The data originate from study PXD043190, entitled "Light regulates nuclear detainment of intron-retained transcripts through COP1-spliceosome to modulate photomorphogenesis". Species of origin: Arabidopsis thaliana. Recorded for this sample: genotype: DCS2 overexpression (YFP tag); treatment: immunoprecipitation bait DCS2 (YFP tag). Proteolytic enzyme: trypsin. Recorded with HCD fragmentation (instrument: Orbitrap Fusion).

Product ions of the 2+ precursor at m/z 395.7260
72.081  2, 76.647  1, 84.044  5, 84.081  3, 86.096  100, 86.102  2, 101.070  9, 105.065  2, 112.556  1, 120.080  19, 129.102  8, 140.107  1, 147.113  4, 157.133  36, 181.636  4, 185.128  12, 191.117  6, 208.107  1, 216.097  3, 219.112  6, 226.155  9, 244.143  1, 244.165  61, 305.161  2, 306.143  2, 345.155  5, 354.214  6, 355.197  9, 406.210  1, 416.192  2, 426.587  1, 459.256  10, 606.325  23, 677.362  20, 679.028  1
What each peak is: {"y1": 147.113, "y2": 244.165, "y4": 459.256, "y5": 606.325, "y6": 677.362, "b2": 185.128, "y1-H2O": 129.102, "y2-H2O": 226.155, "y3-H2O": 354.214, "y3-NH3": 355.197, "a2": 157.133, "internal AF-CO": 191.117, "internal SQ": 216.097, "internal AF": 219.112, "internal AFS": 306.143, "imm(Q-NH3)": 84.044, "imm(K-NH3)": 84.081, "imm(L/I)": 86.096, "imm(Q)": 101.070, "imm(F)": 120.080}
Peptide matches:
#1 LAFSQPK: 98%
Mods: none
Chemical formula: C37H59N9O10
Monoisotopic mass: 789.4385 Da
Error: -1.3 ppm
Matched intensity: 92%
Bond coverage: 5 of 6
Order taken from the database: S4-Q5